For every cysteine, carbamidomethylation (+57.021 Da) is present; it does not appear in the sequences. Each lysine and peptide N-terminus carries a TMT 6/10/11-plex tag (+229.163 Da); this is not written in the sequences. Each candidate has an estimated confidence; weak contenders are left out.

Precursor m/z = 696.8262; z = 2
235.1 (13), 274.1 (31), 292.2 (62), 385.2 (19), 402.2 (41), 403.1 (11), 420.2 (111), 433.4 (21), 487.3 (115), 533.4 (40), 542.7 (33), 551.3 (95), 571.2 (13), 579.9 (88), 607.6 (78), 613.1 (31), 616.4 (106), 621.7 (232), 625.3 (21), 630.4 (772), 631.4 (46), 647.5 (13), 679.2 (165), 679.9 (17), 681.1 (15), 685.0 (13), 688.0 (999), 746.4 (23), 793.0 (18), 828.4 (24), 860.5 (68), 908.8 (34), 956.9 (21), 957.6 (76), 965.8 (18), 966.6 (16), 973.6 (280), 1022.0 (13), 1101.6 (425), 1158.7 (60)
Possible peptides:
#1 QGSEDNLQGTD (very strong)
Modifications: only the fixed ones
Theoretical neutral mass: 1391.6368 Da
Intensity explained: 69%
Backbone bonds with an ion: 6 of 10
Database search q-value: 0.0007
Protein's organism: Homo sapiens
Observed mass: 1391.638 Da
Peptide ends: one end was not made by the enzyme
Assigned peaks:
235.1 13 unassigned
274.1 31 y3-H2O
292.2 62 y3
385.2 19 unassigned
402.2 41 y4-H2O
403.1 11 y4-H2O 13C
420.2 111 y4
433.4 21 unassigned
487.3 115 unassigned
533.4 40 y5
542.7 33 unassigned
551.3 95 unassigned
571.2 13 unassigned
579.9 88 unassigned
607.6 78 unassigned
613.1 31 unassigned
616.4 106 unassigned
621.7 232 unassigned
625.3 21 unassigned
630.4 772 y6-NH3
631.4 46 b4
647.5 13 unassigned
679.2 165 unassigned
679.9 17 unassigned
681.1 15 unassigned
685.0 13 unassigned
688.0 999 prec-H2O++
746.4 23 b5
793.0 18 unassigned
828.4 24 unassigned
860.5 68 b6
908.8 34 unassigned
956.9 21 unassigned
957.6 76 unassigned
965.8 18 unassigned
966.6 16 unassigned
973.6 280 b7
1022.0 13 unassigned
1101.6 425 b8
1158.7 60 b9

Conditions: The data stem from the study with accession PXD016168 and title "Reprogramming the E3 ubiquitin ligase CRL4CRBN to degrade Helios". Source species: Homo sapiens. Sample details: run type: fraction series; strain: Jurkat; material: cells; health: T-cell acute lymphoblastic leukemia cell line; time: 4 hours; tmt channels: vehicle (DMSO) x3, ALV1 1 µM, ALV2 1 µM; fraction: 13. Cleaved with trypsin. The measurements used Orbitrap Fusion Lumos as the mass spectrometer and CID for fragmentation. The fragment scans are low resolution (about ±0.5 m/z).